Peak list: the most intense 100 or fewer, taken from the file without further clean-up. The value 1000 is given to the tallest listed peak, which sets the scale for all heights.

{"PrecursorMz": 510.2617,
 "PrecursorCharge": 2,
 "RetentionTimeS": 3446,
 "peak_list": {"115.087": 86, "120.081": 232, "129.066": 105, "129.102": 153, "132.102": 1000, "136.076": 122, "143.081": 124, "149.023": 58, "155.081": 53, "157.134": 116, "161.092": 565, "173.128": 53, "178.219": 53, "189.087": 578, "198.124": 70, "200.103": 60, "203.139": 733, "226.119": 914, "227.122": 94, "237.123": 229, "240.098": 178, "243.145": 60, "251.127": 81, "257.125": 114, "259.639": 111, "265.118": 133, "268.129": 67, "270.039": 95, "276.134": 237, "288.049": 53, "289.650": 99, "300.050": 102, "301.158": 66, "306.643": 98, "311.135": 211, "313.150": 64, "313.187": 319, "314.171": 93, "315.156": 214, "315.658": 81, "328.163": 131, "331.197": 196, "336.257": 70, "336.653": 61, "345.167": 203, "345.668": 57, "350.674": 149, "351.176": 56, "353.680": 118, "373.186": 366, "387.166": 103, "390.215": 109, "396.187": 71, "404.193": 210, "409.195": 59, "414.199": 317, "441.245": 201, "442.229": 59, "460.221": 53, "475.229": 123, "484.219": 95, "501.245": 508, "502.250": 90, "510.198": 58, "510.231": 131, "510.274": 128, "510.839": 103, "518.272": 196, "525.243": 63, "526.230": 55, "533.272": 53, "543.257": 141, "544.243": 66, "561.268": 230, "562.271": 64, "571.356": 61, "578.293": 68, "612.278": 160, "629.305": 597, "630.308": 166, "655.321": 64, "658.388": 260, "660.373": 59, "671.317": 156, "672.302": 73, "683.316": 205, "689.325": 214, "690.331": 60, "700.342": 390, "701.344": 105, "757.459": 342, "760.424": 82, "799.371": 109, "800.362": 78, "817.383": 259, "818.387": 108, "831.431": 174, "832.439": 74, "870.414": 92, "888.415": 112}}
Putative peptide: TSPQFQQAL
ID confidence: 99%
Not ruled out: none
Modifications: none
Theoretical neutral mass: 1018.5084 Da
Precursor error: +0.5 ppm
Explained intensity: 56%
From protein: Proteasomal ubiquitin receptor ADRM1 (ADRM1, Q16186)
Organism: Homo sapiens
Order not fixed by the main ion series: T1-S2, P3-Q4
Assigned peaks: 120.081 (imm(F)) | 132.102 (y1) | 161.092 (a2) | 189.087 (b2) | 203.139 (y2) | 268.129 (b3-18) | 313.150 (internal SPQ) | 313.187 (y3-18) | 314.171 (y3-17) | 328.163 (internal QQA) | 331.197 (y3) | 373.186 (internal PQF) | 396.187 (b4-18) | 404.193 (internal QFQ) | 414.199 (b4) | 441.245 (y4-18) | 442.229 (y4-17) | 460.221 (internal SPQF) | 475.229 (internal FQQA) | 501.245 (internal PQFQ) | 502.250 (internal PQFQ M+1) | 533.272 (a5) | 543.257 (b5-18) | 544.243 (b5-17) | 561.268 (b5) | 562.271 (b5 M+1) | 629.305 (internal PQFQQ) | 630.308 (internal PQFQQ M+1) | 671.317 (b6-18) | 672.302 (b6-17) | 689.325 (b6) | 690.331 (b6 M+1) | 700.342 (internal PQFQQA) | 701.344 (internal PQFQQA M+1) | 799.371 (b7-18) | 800.362 (b7-17) | 817.383 (b7) | 818.387 (b7 M+1) | 831.431 (y7) | 832.439 (y7 M+1) | 870.414 (b8-18) | 888.415 (b8)

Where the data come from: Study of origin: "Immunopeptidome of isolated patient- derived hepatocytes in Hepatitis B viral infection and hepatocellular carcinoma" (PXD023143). The sample comes from Homo sapiens. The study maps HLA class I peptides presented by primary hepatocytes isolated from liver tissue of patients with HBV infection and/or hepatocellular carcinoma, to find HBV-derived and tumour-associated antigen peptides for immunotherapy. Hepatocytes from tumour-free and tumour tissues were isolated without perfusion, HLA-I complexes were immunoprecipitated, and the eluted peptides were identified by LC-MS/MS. The sample: extract: HLA-I bound peptides (immunoprecipitation). The workflow contained no protease digestion step. MS instrument: Orbitrap Fusion Lumos | fragmentation: HCD.